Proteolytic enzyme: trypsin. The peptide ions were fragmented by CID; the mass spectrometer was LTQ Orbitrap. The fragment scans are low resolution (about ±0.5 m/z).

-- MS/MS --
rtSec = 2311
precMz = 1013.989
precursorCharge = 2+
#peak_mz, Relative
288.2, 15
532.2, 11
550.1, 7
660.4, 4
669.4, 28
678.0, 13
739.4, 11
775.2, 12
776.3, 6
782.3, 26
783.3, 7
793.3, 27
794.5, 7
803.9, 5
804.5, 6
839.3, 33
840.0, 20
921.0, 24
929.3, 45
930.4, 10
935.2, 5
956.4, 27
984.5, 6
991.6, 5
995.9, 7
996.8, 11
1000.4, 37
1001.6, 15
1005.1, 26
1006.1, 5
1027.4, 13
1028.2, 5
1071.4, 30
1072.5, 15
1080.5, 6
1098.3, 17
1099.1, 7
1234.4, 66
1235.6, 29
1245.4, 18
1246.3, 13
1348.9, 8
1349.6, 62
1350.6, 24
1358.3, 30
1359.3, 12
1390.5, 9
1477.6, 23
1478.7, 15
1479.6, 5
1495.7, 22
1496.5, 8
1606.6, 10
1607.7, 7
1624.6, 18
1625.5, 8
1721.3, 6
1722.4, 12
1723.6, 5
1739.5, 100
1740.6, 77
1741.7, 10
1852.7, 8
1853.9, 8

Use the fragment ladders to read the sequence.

The 2+ precursor at m/z 1013.989 corresponds to a neutral mass of 2025.963 Da.

y ladder from the C-terminus, baseline water + proton = 19.018:
y2 288.2: +269.2 = maybe L/I + R; order not shown
y4 532.2: +244.0 = maybe D + E, or F + P, or L/I + M, or M(+15.99) + P; order not shown
y5 669.4: +137.2 = H
y6 782.3: +112.9 = L/I
y7 929.3: +147.0 = F
y8 1000.4: +71.1 = A
y9 1071.4: +71.0 = A
y10 1234.4: +163.0 = Y
y11 1349.6: +115.2 = D
The gap from the last y ion to the whole peptide (MH+) is 677.4, which corresponds to unidentified residues

Here is the b series, read from the N-terminus and starting from a proton (1.007):
b? 550.1: +549.1 = unidentified residues
b? 678.0: +127.9 = K/Q
b? 793.3: +115.3 = D
b? 956.4: +163.1 = Y
b? 1027.4: +71.0 = A
b? 1098.3: +70.9 = A
b? 1245.4: +147.1 = F
b? 1358.3: +112.9 = L/I
b? 1495.7: +137.4 = H
b? 1624.6: +128.9 = E
b? 1739.5: +114.9 = D
b? 1852.7: +113.2 = L/I
Taking water and the last b ion from MH+ leaves 156.3 = R

Reading, N- to C-terminus: [549.1 Da](K/Q)DYAAFLHEDLR (unresolved stretches are given as masses). I and L are not distinguished.

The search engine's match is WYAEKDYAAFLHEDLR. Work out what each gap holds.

Gap 549.1 -> WYAE (549.222)
The peptide's calculated mass is 2025.958 Da.

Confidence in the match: very strong, 99%
Annotation: 1739.5 (b14); 1740.6 (b14 isotope); 1234.4 (y10); 1349.6 (y11); 929.3 (y7); 1000.4 (y8); 839.3 (y14^2+); 1358.3 (b11); 1071.4 (y9); 1235.6 (y10 isotope); 669.4 (y5); 793.3 (b6); 956.4 (b7); 1005.1 (precursor-18^2+); 782.3 (y6); 1350.6 (y11 isotope); 921.0 (y15^2+); 1477.6 (y12 or b12-18); 1495.7 (b12); 1245.4 (b10); 1624.6 (b13); 1098.3 (b9); 1001.6 (y8 isotope); 288.2 (y2); 1072.5 (y9 isotope); 678.0 (b5); 1027.4 (b8); 1246.3 (b10 isotope); 1359.3 (b11 isotope); 775.2 (b6-18); 532.2 (y4); 739.4 (y12^2+ or b12-18^2+); 930.4 (y7 isotope); 1606.6 (y13 or b13-18); 1852.7 (b15); 1496.5 (b12 isotope); 1625.5 (b13 isotope); 1853.9 (b15 isotope); 783.3 (y6 isotope); 550.1 (b4); 794.5 (b6 isotope); 1099.1 (b9 isotope); 1080.5 (b9-18); 1028.2 (b8 isotope); 660.4 (b5-18)